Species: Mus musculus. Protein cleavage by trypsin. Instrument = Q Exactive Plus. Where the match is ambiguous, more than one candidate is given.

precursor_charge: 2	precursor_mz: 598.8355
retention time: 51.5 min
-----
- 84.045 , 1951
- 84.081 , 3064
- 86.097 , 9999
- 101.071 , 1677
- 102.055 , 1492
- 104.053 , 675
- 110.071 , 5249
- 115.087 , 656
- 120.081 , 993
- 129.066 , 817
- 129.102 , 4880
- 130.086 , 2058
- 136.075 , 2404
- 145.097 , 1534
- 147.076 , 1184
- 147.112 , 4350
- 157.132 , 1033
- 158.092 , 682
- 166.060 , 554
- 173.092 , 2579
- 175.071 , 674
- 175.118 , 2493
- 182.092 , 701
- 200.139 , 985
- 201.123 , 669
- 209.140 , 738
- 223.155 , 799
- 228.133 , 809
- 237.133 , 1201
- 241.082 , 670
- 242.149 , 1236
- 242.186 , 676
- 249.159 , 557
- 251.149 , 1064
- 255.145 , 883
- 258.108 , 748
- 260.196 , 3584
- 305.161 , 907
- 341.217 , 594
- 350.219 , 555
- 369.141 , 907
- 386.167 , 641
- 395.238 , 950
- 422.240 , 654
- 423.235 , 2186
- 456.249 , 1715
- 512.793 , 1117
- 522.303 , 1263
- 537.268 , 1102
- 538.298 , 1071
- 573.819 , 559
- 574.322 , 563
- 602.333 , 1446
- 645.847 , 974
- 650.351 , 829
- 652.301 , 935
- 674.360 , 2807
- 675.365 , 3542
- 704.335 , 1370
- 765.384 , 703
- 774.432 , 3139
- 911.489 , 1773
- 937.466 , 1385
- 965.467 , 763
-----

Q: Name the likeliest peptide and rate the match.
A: TALHVTQADLK (confidence 99%)

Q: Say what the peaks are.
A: 147.112 y(1), 260.196 y(2), 574.322 y(5), 675.365 y(6), 774.432 y(7), 911.489 y(8), 456.249 y(8) 2+, 512.793 y(9) 2+, 173.092 b(2), 423.235 b(4), 522.303 b(5), 937.466 b(9), 129.102 y(1)-H2O, 130.086 y(1)-NH3, 242.186 y(2)-H2O, 145.097 a(2), 395.238 a(4), 201.123 int VT, 209.140 int HV-CO, 223.155 int LH-CO, 237.133 int HV, 251.149 int LH, 350.219 int LHV, 84.045 Imm-Q-NH3, 84.081 Imm-K-NH3, 86.097 Imm-L/I, 101.071 Imm-Q, 110.071 Imm-H

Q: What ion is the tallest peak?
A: m/z 86.097, ion Imm-L/I, the immonium ion of leucine or isoleucine.

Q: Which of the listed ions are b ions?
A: b2, b4, b5 and b9.

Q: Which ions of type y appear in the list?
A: y1, y2, y5, y6, y7, y8 and y9.